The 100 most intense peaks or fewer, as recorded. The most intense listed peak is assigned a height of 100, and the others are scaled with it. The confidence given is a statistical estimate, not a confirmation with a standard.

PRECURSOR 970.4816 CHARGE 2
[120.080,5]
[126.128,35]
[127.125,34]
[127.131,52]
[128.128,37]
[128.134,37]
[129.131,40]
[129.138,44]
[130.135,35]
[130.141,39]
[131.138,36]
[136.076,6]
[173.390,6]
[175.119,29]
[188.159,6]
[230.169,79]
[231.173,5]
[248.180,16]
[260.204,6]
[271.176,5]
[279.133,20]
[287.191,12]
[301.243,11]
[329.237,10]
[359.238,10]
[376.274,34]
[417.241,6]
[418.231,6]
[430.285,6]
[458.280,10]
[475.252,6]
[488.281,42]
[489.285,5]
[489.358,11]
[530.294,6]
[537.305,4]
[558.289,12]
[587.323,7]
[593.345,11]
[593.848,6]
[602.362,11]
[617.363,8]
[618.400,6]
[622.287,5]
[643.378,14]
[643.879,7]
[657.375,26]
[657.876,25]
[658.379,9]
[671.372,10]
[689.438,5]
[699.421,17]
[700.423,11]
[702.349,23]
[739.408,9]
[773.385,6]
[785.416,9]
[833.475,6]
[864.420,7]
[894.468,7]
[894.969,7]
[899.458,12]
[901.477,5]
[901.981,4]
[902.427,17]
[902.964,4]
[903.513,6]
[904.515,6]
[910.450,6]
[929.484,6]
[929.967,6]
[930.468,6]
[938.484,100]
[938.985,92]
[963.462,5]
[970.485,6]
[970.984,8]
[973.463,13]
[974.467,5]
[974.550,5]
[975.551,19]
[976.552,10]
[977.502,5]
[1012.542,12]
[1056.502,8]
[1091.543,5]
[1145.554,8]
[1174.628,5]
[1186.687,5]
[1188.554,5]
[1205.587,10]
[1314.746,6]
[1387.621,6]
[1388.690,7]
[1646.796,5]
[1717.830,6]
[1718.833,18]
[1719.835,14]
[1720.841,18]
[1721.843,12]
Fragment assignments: {"175.119": "y1", "359.238": "y3", "488.281": "y4", "864.420": "y7", "977.502": "y8", "1091.543": "y9", "1205.587": "y10", "287.191": "b1", "418.231": "b2", "475.252": "b3", "622.287": "b4", "963.462": "b7", "271.176": "y2-NH3", "1188.554": "y10-NH3", "558.289": "b4-CH4SO", "671.372": "b5-CH4SO", "785.416": "b6-CH4SO", "899.458": "b7-CH4SO", "1012.542": "b8-CH4SO", "938.484": "p-CH4SO²⁺", "970.485": "p²⁺", "120.080": "imm F", "230.169": "whole tag", "126.128": "tag reporter", "127.125": "tag reporter", "127.131": "tag reporter", "128.128": "tag reporter", "128.134": "tag reporter", "129.131": "tag reporter", "129.138": "tag reporter", "130.135": "tag reporter", "130.141": "tag reporter", "131.138": "tag reporter", "231.173": "whole tag M+1", "489.285": "y4 M+1", "938.985": "p-CH4SO²⁺ M+1", "970.984": "p²⁺ M+1"}
Likeliest peptide: (+229.16)-GMGM(+15.99)INNLFNDEAIR (99%)
PTMs: a TMT 6/10/11-plex tag on the N-terminus and oxidation on M4; Molecular formula: C79[13C]4H135N22[15N]O26S2; Error: -0.4 ppm; Explained intensity: 59%; From protein: Amidophosphoribosyltransferase (Prat2, Q967S0); Taxon: Drosophila melanogaster; Observed mass: 1938.949 Da; Stretches of unproven order: F9-D11, A13-I14

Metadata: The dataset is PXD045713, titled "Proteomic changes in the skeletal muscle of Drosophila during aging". Organism(s): Drosophila melanogaster. Conditions of this sample: run type: fraction series; strain: w1118; material: thorax (skeletal muscle), male; mixed conditions: age 1 week and 8 weeks; fraction: 2. Proteins were cut into peptides with trypsin. Instrument: Orbitrap Fusion, HCD.